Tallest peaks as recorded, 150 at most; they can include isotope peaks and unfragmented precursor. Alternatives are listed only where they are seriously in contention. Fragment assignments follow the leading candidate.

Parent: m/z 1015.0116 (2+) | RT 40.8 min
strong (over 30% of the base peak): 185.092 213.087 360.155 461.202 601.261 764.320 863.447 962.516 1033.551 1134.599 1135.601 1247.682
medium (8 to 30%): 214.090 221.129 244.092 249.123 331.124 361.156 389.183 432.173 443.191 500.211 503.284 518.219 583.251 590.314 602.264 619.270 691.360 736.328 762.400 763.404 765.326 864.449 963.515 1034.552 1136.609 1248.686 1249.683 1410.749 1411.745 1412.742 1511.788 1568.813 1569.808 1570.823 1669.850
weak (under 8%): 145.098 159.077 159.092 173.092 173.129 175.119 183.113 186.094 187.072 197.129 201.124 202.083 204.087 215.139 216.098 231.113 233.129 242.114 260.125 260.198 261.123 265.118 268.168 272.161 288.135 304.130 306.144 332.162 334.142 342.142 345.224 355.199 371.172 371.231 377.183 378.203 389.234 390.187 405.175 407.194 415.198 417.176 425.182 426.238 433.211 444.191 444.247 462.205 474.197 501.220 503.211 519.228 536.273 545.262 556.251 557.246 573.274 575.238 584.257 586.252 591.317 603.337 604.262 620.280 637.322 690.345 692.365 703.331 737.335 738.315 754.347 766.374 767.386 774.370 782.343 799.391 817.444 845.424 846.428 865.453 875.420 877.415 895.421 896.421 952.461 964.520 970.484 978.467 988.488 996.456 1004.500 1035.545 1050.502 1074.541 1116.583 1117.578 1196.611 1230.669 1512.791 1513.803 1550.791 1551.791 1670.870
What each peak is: 601.261 [b6-H2O], 1134.599 [y11], 213.087 [b2], 863.447 [y8], 360.155 [b3], 1247.682 [y12], 185.092 [a2], 1135.601 [y11 M+1], 962.516 [y9], 764.320 [b7-H2O], 461.202 [b4], 1033.551 [y10], 602.264 [b6-H2O M+1], 1410.749 [y13], 691.360 [y6], 1248.686 [y12 M+1], 762.400 [y7], 864.449 [y8 M+1], 590.314 [y5], 500.211 [b5-H2O], 619.270 [b6], 443.191 [b4-H2O], 1411.745 [y13 M+1], 1568.813 [y15], 963.515 [y9 M+1], 1034.552 [y10 M+1], 249.123 [int. FT], 765.326 [b7-H2O M+1], 503.284 [y4], 1136.609 [y11 M+2], 518.219 [b5], 1511.788 [y14], 763.404 [y7 M+1], 1249.683 [y12 M+2], 331.124 [int. SNE], 432.173 [int. TSNE], 1569.808 [y15 M+1], 1669.850 [y16], 1570.823 [y15 M+2], 244.092 [int. NE], 1412.742 [y13 M+2], 361.156 [b3 M+1], 221.129 [int. FT-CO], 214.090 [b2 M+1], 462.205 [b4 M+1], 978.467 [b9-H2O], 288.135 [int. FTG-H2O], 692.365 [y6 M+1], 1512.791 [y14 M+1], 306.144 [int. FTG], 342.142 [b3-H2O], 444.191 [b4-H2O M+1], 272.161 [int. TAV], 260.198 [y2], 1117.578 [y11-NH3], 242.114 [int. TGT-H2O], 865.453 [y8 M+2], 782.343 [b7], 895.421 [b8], 846.428 [y8-NH3], 1550.791 [y15-H2O], 591.317 [y5 M+1], 159.077 [int. TG], 215.139 [int. IT], 896.421 [b8 M+1], 197.129 [int. IT-H2O], 260.125 [int. TGT], 202.083 [int. SN], 173.092 [int. TA], 877.415 [b8-H2O], 231.113 [int. FT-H2O], 183.113 [int. VT-H2O], 173.129 [int. VT-CO], 186.094 [a2 M+1], 1230.669 [y12-NH3], 371.231 [y3-H2O], 433.211 [a4], 996.456 [b9], 1551.791 [y15-H2O M+1], 407.194 [int. FTGT], 201.124 [int. VT], 389.234 [y3], 1116.583 [y11-H2O], 1513.803 [y14 M+2], 378.203 [int. TYI], 332.162 [a3], 216.098 [int. NE-CO], 145.098 [int. TA-CO], 964.520 [y9 M+2], 265.118 [int. TY]
Candidate: (+26.02)-GEFTGTYITAVTATSNEIK, probable
Mods: an acetaldehyde adduct on the N-terminus | Monoisotopic mass: 2028.0052 Da | Matched intensity: 80% | Bonds covered: 16 of 18 | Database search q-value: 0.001 | From protein: Avidin (AVD, P02701) | Protein positions: 51-69 | Residues whose order the peaks leave open: G1-E2, I18-K19

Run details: Organism: Drosophila melanogaster. The sample: material: larval hemolymph; genotype: fat body Mgat2-V5-TurboID (Golgi-targeted); treatment: wing disc ablation. Digestion: trypsin. Instrument: Q Exactive, HCD.